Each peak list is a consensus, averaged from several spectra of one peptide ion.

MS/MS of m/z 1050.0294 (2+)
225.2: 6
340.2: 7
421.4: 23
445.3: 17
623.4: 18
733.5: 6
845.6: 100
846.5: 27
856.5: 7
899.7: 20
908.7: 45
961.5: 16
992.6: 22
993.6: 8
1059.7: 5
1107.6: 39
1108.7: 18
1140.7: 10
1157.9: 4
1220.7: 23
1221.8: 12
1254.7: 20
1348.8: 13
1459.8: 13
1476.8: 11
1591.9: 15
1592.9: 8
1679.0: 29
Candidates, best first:
* GLLHSDQQLFN(+0.98)GGATDGLVR, very likely, 90%
Calculated mass: 2098.0443 Da
Backbone bonds with an ion: 8 of 19
Organism: Zea mays
Order taken from the database: G1-L3, F10-N11, G12-R20
Fragment assignments:
* 845.6 = y9+
* 1107.6 = y11+
* 1220.7 = y12+
* 1348.8 = y13+
* 1476.8 = y14+
* 1591.9 = y15+
* 1679.0 = y16+
* 908.7 = y17++
* 421.4 = b4+
* 623.4 = b6+
* 992.6 = b9+
* 1254.7 = b11+
* 1459.8 = y14-NH3+
* 899.7 = y17-H2O++
* 733.5 = b7-H2O+
* 846.5 = y9+ M+1
* 993.6 = b9+ M+1
* 1108.7 = y11+ M+1
* 1221.8 = y12+ M+1
* 1592.9 = y15+ M+1

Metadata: Organism of origin: Zea mays. Tandem mass spectra were obtained by HCD. Fragments were measured at unit resolution, so match them within 0.5 m/z.